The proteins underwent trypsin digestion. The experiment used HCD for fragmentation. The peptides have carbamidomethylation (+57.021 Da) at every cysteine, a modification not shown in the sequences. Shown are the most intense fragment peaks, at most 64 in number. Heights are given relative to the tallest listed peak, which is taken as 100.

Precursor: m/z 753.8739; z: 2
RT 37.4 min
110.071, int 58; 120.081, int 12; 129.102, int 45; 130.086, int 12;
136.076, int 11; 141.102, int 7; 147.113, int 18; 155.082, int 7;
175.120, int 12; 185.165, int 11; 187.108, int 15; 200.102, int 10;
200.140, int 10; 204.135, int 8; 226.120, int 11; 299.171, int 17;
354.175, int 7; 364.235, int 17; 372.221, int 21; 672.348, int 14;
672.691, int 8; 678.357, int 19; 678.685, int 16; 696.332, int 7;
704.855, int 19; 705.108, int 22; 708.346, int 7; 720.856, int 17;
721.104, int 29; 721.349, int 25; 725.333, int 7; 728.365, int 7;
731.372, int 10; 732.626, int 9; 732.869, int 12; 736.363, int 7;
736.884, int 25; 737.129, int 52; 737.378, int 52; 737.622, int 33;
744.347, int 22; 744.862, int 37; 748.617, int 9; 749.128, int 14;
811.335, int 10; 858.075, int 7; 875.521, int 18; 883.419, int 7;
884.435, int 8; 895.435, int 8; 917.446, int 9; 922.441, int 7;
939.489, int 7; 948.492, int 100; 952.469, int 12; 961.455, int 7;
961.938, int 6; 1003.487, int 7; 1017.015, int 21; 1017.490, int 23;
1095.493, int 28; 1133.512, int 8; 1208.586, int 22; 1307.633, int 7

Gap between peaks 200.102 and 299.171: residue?
The peaks are 99.069 apart, matching valine (V) with residue mass 99.068.

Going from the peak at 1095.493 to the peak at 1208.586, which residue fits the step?
The gap amounts to 113.093; the matching residue is leucine or isoleucine (L/I) at residue mass 113.084.

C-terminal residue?
It is lysine (K).

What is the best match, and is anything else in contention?
  QAVIGNLDEEQYK, very strong

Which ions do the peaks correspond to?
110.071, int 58 ?; 120.081, int 12 ?; 129.102, int 45 y1-H2O+; 130.086, int 12 y1-NH3+;
136.076, int 11 immonium Y; 141.102, int 7 ?; 147.113, int 18 y1+; 155.082, int 7 ?;
175.120, int 12 ?; 185.165, int 11 ?; 187.108, int 15 ?; 200.102, int 10 b2+;
200.140, int 10 ?; 204.135, int 8 ?; 226.120, int 11 ?; 299.171, int 17 b3+;
354.175, int 7 ?; 364.235, int 17 ?; 372.221, int 21 ?; 672.348, int 14 ?;
672.691, int 8 ?; 678.357, int 19 ?; 678.685, int 16 ?; 696.332, int 7 y5+;
704.855, int 19 ?; 705.108, int 22 ?; 708.346, int 7 ?; 720.856, int 17 ?;
721.104, int 29 ?; 721.349, int 25 ?; 725.333, int 7 ?; 728.365, int 7 ?;
731.372, int 10 ?; 732.626, int 9 ?; 732.869, int 12 ?; 736.363, int 7 ?;
736.884, int 25 ?; 737.129, int 52 ?; 737.378, int 52 ?; 737.622, int 33 ?;
744.347, int 22 ?; 744.862, int 37 p-H2O++; 748.617, int 9 ?; 749.128, int 14 ?;
811.335, int 10 y6+; 858.075, int 7 ?; 875.521, int 18 ?; 883.419, int 7 ?;
884.435, int 8 ?; 895.435, int 8 ?; 917.446, int 9 ?; 922.441, int 7 ?;
939.489, int 7 ?; 948.492, int 100 ?; 952.469, int 12 ?; 961.455, int 7 ?;
961.938, int 6 ?; 1003.487, int 7 ?; 1017.015, int 21 ?; 1017.490, int 23 ?;
1095.493, int 28 y9+; 1133.512, int 8 ?; 1208.586, int 22 y10+; 1307.633, int 7 y11+

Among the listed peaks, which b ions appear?
b2 and b3.

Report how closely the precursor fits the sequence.
Using the theoretical m/z of 753.8754, one obtains an error of -2.0 ppm.